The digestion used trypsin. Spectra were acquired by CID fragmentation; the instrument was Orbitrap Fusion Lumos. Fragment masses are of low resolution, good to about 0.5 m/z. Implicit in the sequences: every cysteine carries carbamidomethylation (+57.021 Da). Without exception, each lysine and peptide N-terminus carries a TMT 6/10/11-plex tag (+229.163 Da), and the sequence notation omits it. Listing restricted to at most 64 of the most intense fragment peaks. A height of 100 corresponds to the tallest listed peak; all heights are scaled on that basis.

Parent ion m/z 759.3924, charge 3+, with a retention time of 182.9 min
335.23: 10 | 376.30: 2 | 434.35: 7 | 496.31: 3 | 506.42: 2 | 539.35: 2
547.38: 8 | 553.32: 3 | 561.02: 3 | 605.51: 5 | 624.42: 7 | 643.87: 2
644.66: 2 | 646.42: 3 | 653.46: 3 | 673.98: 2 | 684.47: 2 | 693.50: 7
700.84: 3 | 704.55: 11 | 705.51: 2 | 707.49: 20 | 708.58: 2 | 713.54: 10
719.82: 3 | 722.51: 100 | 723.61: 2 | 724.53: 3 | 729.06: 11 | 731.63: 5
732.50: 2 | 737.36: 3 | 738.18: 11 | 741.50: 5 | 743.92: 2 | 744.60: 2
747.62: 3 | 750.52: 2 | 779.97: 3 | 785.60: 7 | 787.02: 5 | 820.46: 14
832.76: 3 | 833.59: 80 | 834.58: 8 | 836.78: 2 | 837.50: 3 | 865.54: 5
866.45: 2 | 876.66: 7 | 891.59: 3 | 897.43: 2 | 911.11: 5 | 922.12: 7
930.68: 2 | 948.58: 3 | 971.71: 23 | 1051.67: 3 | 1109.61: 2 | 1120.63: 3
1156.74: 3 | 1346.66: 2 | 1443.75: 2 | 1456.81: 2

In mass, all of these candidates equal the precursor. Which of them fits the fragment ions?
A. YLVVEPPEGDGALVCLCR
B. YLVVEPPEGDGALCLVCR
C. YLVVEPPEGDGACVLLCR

YLVVEPPEGDGALCLVCR (B). Matched b and y ion counts: 20 for A, 22 for B and 19 for C.

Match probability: 0.99
Identified fragments: 722.51 [y13 2+] | 833.59 [b5] | 971.71 [b16 2+] | 707.49 [y5] | 820.46 [y6] | 704.55 [b4] | 729.06 [b12 2+] | 713.54 [y13-H2O 2+] | 335.23 [y2] | 834.58 [b5 isotope] | 547.38 [y4] | 434.35 [y3] | 785.60 [b13 2+] | 693.50 [b11 2+] | 922.12 [b15 2+] | 605.51 [b3] | 865.54 [b14 2+] | 787.02 [y14 2+] | 948.58 [y8] | 1120.63 [y10] | 1156.74 [b8] | 891.59 [y7] | 1051.67 [b17 2+] | 561.02 [y10 2+] | 673.98 [y12 2+] | 1456.81 [b12] | 1346.66 [y12] | 708.58 [y5 isotope] | 1443.75 [y13] | 506.42 [b2] | 705.51 [b4 isotope]